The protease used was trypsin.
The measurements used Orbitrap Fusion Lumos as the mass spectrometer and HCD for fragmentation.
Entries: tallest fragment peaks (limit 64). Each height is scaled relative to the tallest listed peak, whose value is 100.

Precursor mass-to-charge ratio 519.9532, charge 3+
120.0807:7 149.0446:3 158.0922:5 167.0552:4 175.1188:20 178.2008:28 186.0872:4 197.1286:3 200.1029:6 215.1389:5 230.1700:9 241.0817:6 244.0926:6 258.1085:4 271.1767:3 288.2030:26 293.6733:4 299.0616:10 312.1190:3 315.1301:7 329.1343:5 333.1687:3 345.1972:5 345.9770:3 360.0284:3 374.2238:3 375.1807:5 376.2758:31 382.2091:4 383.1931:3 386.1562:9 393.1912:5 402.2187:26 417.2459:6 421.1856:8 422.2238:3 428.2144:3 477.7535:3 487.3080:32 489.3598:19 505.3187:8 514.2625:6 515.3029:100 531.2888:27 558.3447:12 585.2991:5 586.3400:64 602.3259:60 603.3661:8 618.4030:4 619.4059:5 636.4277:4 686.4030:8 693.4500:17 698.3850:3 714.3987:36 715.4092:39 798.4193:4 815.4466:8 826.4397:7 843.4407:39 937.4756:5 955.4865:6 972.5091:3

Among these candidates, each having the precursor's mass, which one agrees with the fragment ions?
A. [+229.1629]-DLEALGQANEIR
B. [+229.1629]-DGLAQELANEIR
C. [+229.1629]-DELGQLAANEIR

(B)
Matched b and y fragment ions: 6 for A, 13 for B and 6 for C.

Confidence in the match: 0.99
Fragment ions: 158.0922 -> y1-NH3, 175.1188 -> y1, 186.0872 -> int AN, 200.1029 -> int AQ, 230.1700 -> cleaved tag, 244.0926 -> int NE, 258.1085 -> int QE, 271.1767 -> y2-NH3, 288.2030 -> y2, 315.1301 -> int ANE, 345.1972 -> b1, 374.2238 -> a2, 402.2187 -> b2, 417.2459 -> y3, 428.2144 -> int ELAN, 477.7535 -> y8-H2O++, 487.3080 -> a3, 514.2625 -> y4-NH3, 515.3029 -> b3, 531.2888 -> y4, 558.3447 -> a4, 585.2991 -> y5-NH3, 586.3400 -> b4, 602.3259 -> y5, 686.4030 -> a5, 698.3850 -> y6-NH3, 714.3987 -> b5, 715.4092 -> y6, 815.4466 -> a6, 826.4397 -> y7-H2O, 843.4407 -> b6, 955.4865 -> y8-NH3, 972.5091 -> y8